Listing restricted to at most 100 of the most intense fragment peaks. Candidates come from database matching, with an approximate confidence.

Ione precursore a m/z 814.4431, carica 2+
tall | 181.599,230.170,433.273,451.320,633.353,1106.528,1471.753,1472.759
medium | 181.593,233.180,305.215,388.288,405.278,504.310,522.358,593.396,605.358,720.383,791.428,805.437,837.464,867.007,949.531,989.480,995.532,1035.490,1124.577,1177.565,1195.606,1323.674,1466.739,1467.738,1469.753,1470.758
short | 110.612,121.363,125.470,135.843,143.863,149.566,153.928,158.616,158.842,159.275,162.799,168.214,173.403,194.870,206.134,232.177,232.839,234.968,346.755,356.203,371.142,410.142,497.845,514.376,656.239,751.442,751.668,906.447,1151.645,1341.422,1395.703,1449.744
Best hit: [TMTpro]-QAESAS[Formyl]EAAK[TMTpro]
Confidence: highly likely, 90%
Molecular formula: C56[13C]14H116N14[15N]4O25; Precursor mass error: +0.4 ppm; Intensity explained: 47%; Backbone bonds with an ion: 9 of 9; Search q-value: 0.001; Protein's organism: Mus musculus; Measured neutral mass: 1626.872 Da; Order taken from the database: none
Peaks accounted for: y1 451.320, y2 522.358, y3 593.396, y5 837.464, y7 995.532, y8 1124.577, y9 1195.606, b1 433.273, b2 504.310, b3 633.353, b4 720.383, b5 791.428, b6 906.447, b7 1035.490, b8 1106.528, b9 1177.565, a1 405.278, a3 605.358, precursor-18^2 805.437, whole tag 305.215

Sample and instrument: The sample was sourced from Mus musculus. The sample: material: liver; mixed channels: liver from 8 mouse strains (129S1/SvImJ, A/J, C57BL/6J, CAST/EiJ, NOD/ShiLtJ, NZO/HlLtJ, PWK/PhJ, WSB/EiJ). Enzyme used for proteolysis: trypsin. Data were collected with HCD fragmentation on Orbitrap Eclipse.